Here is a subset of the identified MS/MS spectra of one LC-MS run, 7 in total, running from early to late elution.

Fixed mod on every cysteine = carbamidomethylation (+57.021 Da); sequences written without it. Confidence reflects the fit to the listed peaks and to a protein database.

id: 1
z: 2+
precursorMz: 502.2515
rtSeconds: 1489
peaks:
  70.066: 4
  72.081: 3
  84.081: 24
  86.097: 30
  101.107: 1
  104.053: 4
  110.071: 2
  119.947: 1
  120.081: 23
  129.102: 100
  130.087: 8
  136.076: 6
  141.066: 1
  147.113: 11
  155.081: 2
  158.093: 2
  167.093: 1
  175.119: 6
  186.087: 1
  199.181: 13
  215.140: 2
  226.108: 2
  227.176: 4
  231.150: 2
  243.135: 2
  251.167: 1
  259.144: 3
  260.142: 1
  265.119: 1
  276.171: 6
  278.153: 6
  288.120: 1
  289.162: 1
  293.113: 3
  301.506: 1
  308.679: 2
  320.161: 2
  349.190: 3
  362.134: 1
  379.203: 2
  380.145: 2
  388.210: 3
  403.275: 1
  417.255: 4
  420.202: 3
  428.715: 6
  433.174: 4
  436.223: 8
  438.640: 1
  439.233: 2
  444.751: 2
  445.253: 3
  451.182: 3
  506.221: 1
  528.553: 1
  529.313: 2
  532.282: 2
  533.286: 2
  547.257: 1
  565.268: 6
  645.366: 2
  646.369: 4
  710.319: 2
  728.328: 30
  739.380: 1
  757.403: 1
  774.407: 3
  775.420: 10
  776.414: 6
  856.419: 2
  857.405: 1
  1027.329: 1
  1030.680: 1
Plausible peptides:
1. FKYESAMK | 99%
Peaks accounted for: 129.102 (y(1)-H2O), 728.328 (y(6)), 84.081 (imm. K-NH3), 120.081 (imm. F), 147.113 (y(1)), 436.223 (y(4)), 130.087 (y(1)-NH3), 428.715 (y(7)++), 136.076 (imm. Y), 278.153 (y(2)), 565.268 (y(5)), 276.171 (b(2)), 104.053 (imm. M), 349.190 (y(3)), 451.182 (int YESA), 259.144 (b(2)-NH3), 420.202 (y(7)-NH3++), 380.145 (int YES), 710.319 (y(6)-H2O), 439.233 (b(3)), 856.419 (y(7)), 260.142 (y(2)-H2O), 362.134 (int YES-H2O), 101.107 (imm. K), 547.257 (y(5)-H2O), 288.120 (int ESA)
Looks chimeric with: IIELDKNR (2+), giving 175.119 (y(1)), 227.176 (b(2)), 289.162 (y(2)), 417.255 (y(3)), 532.282 (y(4)), 645.366 (y(5)), 774.407 (y(6))

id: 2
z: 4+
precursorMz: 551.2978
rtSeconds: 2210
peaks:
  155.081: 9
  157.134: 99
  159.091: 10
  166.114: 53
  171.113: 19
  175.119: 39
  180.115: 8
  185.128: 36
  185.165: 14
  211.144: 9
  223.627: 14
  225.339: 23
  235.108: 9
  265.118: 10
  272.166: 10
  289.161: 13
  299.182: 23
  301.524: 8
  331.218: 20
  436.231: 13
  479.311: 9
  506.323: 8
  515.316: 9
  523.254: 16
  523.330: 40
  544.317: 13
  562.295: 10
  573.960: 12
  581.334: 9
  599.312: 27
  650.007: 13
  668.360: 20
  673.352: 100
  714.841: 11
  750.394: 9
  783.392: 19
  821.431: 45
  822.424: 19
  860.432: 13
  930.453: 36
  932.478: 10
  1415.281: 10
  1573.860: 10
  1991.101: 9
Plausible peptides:
1. ALAARPPQAEPPLLSEDDRR | 90%
Peaks accounted for: 673.352 (y(18)+++), 157.134 (a(2)), 166.114 (y(2)++), 175.119 (y(1)), 185.128 (b(2)), 599.312 (y(10)++), 299.182 (int AAR), 331.218 (y(2)), 523.254 (int PPQAE), 223.627 (y(3)++), 860.432 (y(15)++), 573.960 (y(15)+++), 211.144 (int PL)

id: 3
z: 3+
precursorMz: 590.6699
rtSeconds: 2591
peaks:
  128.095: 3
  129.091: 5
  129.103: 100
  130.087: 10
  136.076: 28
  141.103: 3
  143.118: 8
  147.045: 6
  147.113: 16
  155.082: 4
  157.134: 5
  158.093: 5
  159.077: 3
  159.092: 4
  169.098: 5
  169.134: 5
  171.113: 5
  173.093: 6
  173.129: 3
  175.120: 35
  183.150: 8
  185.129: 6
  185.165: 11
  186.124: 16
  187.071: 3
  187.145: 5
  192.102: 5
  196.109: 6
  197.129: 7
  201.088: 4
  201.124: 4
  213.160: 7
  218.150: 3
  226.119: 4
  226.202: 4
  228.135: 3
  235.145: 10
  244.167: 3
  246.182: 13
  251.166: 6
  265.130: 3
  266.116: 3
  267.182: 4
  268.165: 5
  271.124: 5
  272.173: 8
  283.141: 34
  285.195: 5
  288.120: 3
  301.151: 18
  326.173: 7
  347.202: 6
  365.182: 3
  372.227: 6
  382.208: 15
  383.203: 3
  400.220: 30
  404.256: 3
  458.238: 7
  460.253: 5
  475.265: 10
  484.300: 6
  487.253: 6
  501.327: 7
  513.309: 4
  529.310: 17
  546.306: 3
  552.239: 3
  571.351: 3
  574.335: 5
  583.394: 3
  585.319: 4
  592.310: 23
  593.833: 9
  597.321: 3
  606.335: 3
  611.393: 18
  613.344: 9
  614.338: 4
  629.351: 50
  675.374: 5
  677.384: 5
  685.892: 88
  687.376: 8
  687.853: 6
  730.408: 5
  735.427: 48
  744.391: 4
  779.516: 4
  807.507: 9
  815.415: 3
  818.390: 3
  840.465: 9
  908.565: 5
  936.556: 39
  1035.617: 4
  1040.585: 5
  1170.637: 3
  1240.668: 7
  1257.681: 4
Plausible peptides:
1. DGKVIAESLNIEGLRR | 99%
Peaks accounted for: 685.892 (y(12)++), 629.351 (y(11)++), 735.427 (y(13)++), 175.120 (y(1)), 283.141 (b(3)-H2O), 400.220 (b(4)), 301.151 (b(3)), 529.310 (y(9)++), 186.124 (int GK), 382.208 (b(4)-H2O), 185.165 (int VI-CO), 613.344 (y(5)-NH3), 840.465 (y(7)-NH3), 593.833 (y(10)++), 143.118 (int GL-CO), 501.327 (y(4)), 213.160 (int VI), 1240.668 (y(11)-NH3), 185.129 (int IA), 251.166 (y(4)++), 484.300 (y(4)-NH3), 173.093 (int AE-CO), 372.227 (y(6)++), 158.093 (y(1)-NH3), 157.134 (int IA-CO), 285.195 (int GKV), 1040.585 (y(9)-NH3), 677.384 (y(12)-NH3++), 192.102 (b(4)-NH3++), 171.113 (int GL), 201.124 (int SL), 1257.681 (y(11)), 513.309 (b(5)), 201.088 (int AE), 585.319 (y(10)-NH3++), 159.077 (int EG-CO), 228.135 (int LN), 187.071 (int EG), 173.129 (int SL-CO), 288.120 (int AES)

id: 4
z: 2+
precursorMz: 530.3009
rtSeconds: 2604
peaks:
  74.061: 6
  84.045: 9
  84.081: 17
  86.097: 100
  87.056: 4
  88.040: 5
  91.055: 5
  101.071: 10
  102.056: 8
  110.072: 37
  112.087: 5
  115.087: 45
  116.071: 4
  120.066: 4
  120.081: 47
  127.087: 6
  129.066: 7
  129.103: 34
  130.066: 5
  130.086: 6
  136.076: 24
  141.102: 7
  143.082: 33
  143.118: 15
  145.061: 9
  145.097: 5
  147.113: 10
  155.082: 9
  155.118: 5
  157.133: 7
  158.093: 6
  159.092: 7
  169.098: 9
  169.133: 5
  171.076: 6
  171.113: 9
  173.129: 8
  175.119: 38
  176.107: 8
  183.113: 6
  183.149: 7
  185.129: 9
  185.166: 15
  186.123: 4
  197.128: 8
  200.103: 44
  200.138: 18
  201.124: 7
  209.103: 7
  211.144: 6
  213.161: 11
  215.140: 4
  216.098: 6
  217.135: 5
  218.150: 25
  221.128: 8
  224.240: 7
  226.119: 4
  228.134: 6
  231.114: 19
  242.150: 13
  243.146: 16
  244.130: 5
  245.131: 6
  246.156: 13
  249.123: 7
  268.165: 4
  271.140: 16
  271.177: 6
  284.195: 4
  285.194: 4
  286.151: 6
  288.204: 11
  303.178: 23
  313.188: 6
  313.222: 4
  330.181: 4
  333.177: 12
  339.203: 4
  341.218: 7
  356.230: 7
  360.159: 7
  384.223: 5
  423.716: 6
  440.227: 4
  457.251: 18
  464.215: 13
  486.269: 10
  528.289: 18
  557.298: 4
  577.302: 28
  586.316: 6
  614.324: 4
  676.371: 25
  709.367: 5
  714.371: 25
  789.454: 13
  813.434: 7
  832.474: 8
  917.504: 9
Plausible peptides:
1. AAGALVLMDAK | 99%
Peaks accounted for: 86.097 (imm. L/I), 115.087 (a(2)), 200.103 (b(3)), 129.103 (y(1)-H2O), 143.082 (b(2)), 577.302 (y(5)), 676.371 (y(6)), 218.150 (y(2)), 200.138 (y(2)-H2O), 84.081 (imm. K-NH3), 271.140 (b(4)), 243.146 (a(4)), 464.215 (y(4)), 242.150 (int GAL), 789.454 (y(7)), 333.177 (y(3)), 147.113 (y(1)), 486.269 (y(10)-NH3++), 917.504 (y(9)), 201.124 (y(2)-NH3), 360.159 (int LMD), 341.218 (int GALV), 356.230 (a(5)), 313.188 (int AGAL), 130.086 (y(1)-NH3), 88.040 (imm. D), 384.223 (b(5)), 284.195 (int ALV)
Looks chimeric with: FTVWAPNAR (2+), giving 175.119 (y(1)), 246.156 (y(2)), 249.123 (b(2)), 457.251 (y(4)), 528.289 (y(5)), 714.371 (y(6)), 813.434 (y(7))

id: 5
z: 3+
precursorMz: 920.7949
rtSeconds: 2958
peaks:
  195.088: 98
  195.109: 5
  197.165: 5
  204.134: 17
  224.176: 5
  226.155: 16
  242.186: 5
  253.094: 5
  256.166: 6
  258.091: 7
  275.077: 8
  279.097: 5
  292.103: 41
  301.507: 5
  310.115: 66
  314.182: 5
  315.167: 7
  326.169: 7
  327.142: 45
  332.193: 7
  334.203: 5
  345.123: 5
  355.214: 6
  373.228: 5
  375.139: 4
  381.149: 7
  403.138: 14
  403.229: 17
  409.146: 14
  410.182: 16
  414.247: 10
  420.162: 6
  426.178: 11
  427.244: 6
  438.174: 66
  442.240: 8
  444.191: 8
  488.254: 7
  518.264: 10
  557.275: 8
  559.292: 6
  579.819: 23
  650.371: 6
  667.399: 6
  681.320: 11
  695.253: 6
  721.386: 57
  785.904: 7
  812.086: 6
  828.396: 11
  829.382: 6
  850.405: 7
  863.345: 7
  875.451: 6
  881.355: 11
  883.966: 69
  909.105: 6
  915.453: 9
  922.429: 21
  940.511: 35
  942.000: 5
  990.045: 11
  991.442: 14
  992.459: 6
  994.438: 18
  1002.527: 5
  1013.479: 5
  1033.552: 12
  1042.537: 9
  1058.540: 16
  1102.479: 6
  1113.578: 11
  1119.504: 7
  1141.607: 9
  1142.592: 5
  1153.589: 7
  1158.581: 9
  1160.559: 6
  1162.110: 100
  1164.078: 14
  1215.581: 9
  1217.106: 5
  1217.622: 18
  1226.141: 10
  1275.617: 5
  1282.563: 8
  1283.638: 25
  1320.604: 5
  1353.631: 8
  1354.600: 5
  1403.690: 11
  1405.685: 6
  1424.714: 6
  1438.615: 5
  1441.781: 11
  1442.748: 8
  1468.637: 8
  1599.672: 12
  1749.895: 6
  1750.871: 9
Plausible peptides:
1. GHDQPCSVLPVEPWPHAWPRPAAR | 99%
Peaks accounted for: 1162.110 (y(20)++), 195.088 (b(2)), 883.966 (y(15)++), 438.174 (b(4)), 310.115 (b(3)), 721.386 (y(12)++), 292.103 (b(3)-H2O), 940.511 (y(16)++), 1283.638 (y(22)++), 579.819 (y(10)++), 1217.622 (y(21)-NH3++), 994.438 (b(9)), 410.182 (a(4)), 1033.552 (y(18)++), 881.355 (b(8)), 990.045 (y(17)++), 1441.781 (y(12)), 1113.578 (y(19)++), 1226.141 (y(21)++), 414.247 (y(4)), 1141.607 (y(10)-NH3), 444.191 (int PCSV), 557.275 (int PCSVL), 258.091 (int PC), 863.345 (b(8)-H2O), 850.405 (b(15)++), 326.169 (int PVE), 785.904 (y(13)++), 1153.589 (y(20)-NH3++), 667.399 (y(6)), 650.371 (y(6)-NH3), 695.253 (b(6)), 1424.714 (y(12)-NH3), 875.451 (y(15)-NH3++), 420.162 (b(4)-H2O), 427.244 (y(7)++), 1749.895 (y(15)-NH3), 345.123 (int PCS), 253.094 (int HD), 1217.106 (y(21)-H2O++), 334.203 (y(6)++)
Looks chimeric with: KLMDAYQYFYDAQGK (2+), giving 204.134 (y(2)), 242.186 (b(2)), 332.193 (y(3)), 373.228 (b(3)), 403.229 (y(4)), 488.254 (b(4)), 559.292 (b(5)), 681.320 (y(6)), 828.396 (y(7)), 1013.479 (b(8)), 1468.637 (y(12)), 1599.672 (y(13))

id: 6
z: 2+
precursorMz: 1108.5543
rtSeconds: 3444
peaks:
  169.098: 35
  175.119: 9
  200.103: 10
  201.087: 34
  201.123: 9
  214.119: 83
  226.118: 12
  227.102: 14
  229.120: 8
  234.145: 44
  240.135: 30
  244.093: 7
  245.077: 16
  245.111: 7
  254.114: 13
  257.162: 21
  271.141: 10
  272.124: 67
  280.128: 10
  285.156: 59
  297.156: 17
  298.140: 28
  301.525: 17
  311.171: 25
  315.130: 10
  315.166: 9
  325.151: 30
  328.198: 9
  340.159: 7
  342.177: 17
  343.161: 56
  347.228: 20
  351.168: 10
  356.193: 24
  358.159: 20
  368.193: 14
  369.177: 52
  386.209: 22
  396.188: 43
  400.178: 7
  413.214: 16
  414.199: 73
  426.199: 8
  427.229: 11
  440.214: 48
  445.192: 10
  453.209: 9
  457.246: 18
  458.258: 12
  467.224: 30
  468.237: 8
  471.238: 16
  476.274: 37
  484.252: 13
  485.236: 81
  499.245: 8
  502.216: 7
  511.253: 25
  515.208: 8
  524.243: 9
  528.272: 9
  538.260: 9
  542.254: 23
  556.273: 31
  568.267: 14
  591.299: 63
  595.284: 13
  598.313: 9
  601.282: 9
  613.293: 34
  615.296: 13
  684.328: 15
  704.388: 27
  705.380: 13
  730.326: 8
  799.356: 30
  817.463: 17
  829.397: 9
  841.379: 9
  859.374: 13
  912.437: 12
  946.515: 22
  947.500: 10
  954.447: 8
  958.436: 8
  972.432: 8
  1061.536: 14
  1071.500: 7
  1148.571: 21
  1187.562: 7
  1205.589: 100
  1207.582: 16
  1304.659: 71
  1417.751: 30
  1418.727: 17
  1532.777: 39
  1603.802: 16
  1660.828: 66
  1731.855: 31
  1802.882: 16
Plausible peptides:
1. AAAAEAAGADIVGSDELIDEISK | 99%
Peaks accounted for: 1205.589 (y(11)), 214.119 (b(3)), 485.236 (b(6)), 414.199 (b(5)), 1304.659 (y(12)), 272.124 (int AAE), 1660.828 (y(16)), 591.299 (y(5)), 285.156 (b(4)), 343.161 (int AAAE), 234.145 (y(2)), 396.188 (b(5)-H2O), 1532.777 (y(14)), 476.274 (y(4)), 613.293 (b(8)), 201.087 (int AE), 1731.855 (y(17)), 556.273 (b(7)), 467.224 (b(6)-H2O), 1417.751 (y(13)), 799.356 (b(10)), 704.388 (y(6)), 946.515 (y(8)), 1148.571 (y(10)), 257.162 (a(4)), 347.228 (y(3)), 358.159 (int DEL), 817.463 (y(7)), 245.077 (int DE), 1603.802 (y(15)), 1802.882 (y(18)), 684.328 (b(9)), 1061.536 (y(9)), 595.284 (b(8)-H2O), 254.114 (int AAE-H2O), 912.437 (b(11)), 458.258 (y(4)-H2O), 445.192 (int SDEL), 271.141 (int AAGA), 315.130 (int AGAD), 200.103 (int AAG), 538.260 (b(7)-H2O), 201.123 (int IS), 229.120 (int DI), 244.093 (int GAD), 1187.562 (y(11)-H2O)

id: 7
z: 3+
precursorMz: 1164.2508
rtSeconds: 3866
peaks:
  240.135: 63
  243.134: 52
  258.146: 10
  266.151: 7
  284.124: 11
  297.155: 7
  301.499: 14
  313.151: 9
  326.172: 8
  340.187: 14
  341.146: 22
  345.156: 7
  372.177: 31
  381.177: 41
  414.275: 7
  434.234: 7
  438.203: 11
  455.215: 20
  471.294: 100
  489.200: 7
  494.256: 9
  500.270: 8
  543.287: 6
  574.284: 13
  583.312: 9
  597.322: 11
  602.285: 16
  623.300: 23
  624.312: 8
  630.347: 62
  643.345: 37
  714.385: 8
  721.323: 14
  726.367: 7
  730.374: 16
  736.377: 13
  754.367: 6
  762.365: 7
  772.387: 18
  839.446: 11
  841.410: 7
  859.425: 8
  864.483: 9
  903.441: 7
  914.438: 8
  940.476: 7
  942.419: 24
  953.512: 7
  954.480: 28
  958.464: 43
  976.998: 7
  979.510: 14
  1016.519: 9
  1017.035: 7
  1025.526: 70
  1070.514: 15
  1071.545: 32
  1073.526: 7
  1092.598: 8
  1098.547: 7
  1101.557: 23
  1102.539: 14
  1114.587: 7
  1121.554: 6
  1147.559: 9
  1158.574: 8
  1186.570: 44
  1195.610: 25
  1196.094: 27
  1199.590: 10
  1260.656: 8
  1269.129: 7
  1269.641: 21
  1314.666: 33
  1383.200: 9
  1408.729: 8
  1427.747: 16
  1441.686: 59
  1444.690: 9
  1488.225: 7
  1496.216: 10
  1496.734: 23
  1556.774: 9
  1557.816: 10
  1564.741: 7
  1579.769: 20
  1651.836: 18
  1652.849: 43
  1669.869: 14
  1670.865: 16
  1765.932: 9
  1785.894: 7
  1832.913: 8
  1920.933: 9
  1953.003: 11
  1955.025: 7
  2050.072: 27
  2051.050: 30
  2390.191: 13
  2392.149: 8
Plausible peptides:
1. [Acetyl]-SIEKPEIDFPGGEPPADLEIKDIWEGDGPVAK | 99%
Peaks accounted for: 471.294 (y(5)), 1025.526 (y(19)++), 240.135 (int EK-H2O), 1441.686 (b(13)), 243.134 (b(2)), 1186.570 (y(11)), 958.464 (y(9)), 1652.849 (y(15)-NH3), 381.177 (int GEPP), 643.345 (y(7)), 1314.666 (y(12)), 1071.545 (y(10)), 372.177 (b(3)), 954.480 (b(8)), 2050.072 (y(19)), 1195.610 (y(23)++), 623.300 (int PPADLE), 1101.557 (b(9)), 341.146 (int PGGE), 1269.641 (y(24)++ iso1), 455.215 (int PEID), 772.387 (y(8)), 1651.836 (y(15)-H2O), 1670.865 (y(15) iso1), 1427.747 (y(13)), 602.285 (int PEIDF), 340.187 (int PEI), 1669.869 (y(15)), 2390.191 (y(23)), 284.124 (int GEP), 1953.003 (y(18)), 839.446 (b(7)), 597.322 (b(5)), 1496.216 (y(28)++), 258.146 (int EK), 1016.519 (y(19)-H2O++), 1444.690 (b(26)-NH3++), 1556.774 (y(14)), 1383.200 (y(26)++), 1158.574 (precursor-NH3+++), 714.385 (y(13)++), 500.270 (b(4)), 1269.129 (y(24)++), 726.367 (b(6)), 1017.035 (y(19)-NH3++), 976.998 (y(18)++), 266.151 (int PPA), 414.275 (y(4)), 754.367 (y(8)-H2O)

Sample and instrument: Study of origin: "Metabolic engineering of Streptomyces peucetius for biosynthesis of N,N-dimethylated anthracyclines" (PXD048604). Source species: Streptomyces peucetius subsp. caesius. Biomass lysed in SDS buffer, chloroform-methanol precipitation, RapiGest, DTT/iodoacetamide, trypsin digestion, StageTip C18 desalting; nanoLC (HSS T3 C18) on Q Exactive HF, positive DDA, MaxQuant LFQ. Enzyme used for proteolysis: trypsin. Instrument and fragmentation method: Q Exactive HF, HCD.